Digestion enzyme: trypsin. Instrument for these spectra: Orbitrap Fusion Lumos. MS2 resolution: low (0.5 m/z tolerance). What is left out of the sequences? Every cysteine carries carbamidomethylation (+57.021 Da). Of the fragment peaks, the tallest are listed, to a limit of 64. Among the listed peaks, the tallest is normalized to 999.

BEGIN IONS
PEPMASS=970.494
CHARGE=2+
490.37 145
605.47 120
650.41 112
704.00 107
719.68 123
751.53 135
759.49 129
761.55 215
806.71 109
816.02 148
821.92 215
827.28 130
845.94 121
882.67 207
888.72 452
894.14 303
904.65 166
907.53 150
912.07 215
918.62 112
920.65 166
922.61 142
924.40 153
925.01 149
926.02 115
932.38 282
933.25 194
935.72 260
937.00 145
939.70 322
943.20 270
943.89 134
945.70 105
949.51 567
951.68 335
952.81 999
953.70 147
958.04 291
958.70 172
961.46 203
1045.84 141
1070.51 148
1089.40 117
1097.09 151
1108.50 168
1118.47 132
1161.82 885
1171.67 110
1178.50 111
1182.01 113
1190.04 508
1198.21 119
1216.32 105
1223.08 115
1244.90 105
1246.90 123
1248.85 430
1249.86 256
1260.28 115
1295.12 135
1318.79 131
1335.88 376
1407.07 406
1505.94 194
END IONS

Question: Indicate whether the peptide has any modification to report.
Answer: Modifications to report: none.

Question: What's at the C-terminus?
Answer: Arginine, i.e. R.

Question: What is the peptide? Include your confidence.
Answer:
1. YLSGLASSPEESNAVFIR | 99%

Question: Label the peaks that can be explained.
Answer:
* 1161.82 = y10
* 1248.85 = y11
* 1407.07 = y13
* 1335.88 = y12
* 935.72 = y8
* 1249.86 = y11+i
* 761.55 = b8-H2O
* 1505.94 = b15
* 751.53 = a8 or y14-H2O²⁺
* 1318.79 = b13-NH3 or y12-NH3
* 719.68 = y6
* 605.47 = b6 or y5
* 918.62 = y8-NH3
* 806.71 = y7
* 704.00 = y13²⁺

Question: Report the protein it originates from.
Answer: Carbonic anhydrase (SELMODRAFT_147542, D8RJ33), residues 140 to 157.

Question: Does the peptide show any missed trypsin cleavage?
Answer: Missed sites: 0.